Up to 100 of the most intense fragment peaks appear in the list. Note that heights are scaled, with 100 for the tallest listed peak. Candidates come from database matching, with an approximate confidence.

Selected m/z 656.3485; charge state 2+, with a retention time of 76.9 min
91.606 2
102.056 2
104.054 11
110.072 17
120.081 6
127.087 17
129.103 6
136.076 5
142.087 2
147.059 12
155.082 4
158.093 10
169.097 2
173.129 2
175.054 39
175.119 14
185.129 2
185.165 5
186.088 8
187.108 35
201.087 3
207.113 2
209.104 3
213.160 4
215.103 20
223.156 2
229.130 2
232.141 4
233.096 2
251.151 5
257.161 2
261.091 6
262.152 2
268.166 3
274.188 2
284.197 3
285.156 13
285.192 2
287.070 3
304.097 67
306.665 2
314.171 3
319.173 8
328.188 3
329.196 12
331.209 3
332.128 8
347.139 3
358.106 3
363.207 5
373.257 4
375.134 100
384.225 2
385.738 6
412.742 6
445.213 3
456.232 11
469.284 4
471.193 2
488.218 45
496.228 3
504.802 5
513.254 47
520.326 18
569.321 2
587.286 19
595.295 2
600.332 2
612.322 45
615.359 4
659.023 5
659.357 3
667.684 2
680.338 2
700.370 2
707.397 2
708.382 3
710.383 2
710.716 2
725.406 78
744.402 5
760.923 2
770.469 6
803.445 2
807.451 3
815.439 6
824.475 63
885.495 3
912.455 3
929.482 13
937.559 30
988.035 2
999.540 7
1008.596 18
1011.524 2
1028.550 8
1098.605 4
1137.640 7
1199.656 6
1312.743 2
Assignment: [Carbamyl]-MEALVLVGHGSR
Est. probability: 0.90
Modified residues: carbamylation on the N-terminus
Calculated monoisotopic mass: 1310.6765 Da
Matched intensity: 69%
Bonds covered: 11 of 11
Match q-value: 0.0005
Measured neutral mass: 1310.682 Da
Order taken from the database: none
Peak annotations:
  102.056 Imm-E
  104.054 Imm-M
  110.072 Imm-H
  147.059 a1
  158.093 y1-NH3
  175.054 b1
  175.119 y1
  185.129 internal AL
  185.165 internal LV-CO
  201.087 internal EA
  213.160 internal LV
  262.152 y2
  284.197 internal ALV
  304.097 b2
  306.665 y6^2+
  314.171 internal EAL
  319.173 y3
  347.139 a3
  363.207 y7^2+
  375.134 b3
  412.742 y8^2+
  456.232 y4
  469.284 y9^2+
  488.218 b4
  496.228 y5-NH3
  504.802 y10^2+
  513.254 y5
  569.321 y11^2+
  587.286 b5
  595.295 y6-NH3
  612.322 y6
  700.370 b6
  707.397 y7-H2O
  708.382 y7-NH3
  725.406 y7
  807.451 y8-NH3
  824.475 y8
  937.559 y9
  1008.596 y10
  1137.640 y11

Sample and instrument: The sample was obtained from Methanococcus maripaludis. The sample: strain: JJ (DSM 2067); genome: CP026606; material: cells; medium: McSe medium. Peptides were generated by digestion with trypsin. Which instrument and fragmentation? Q Exactive and HCD.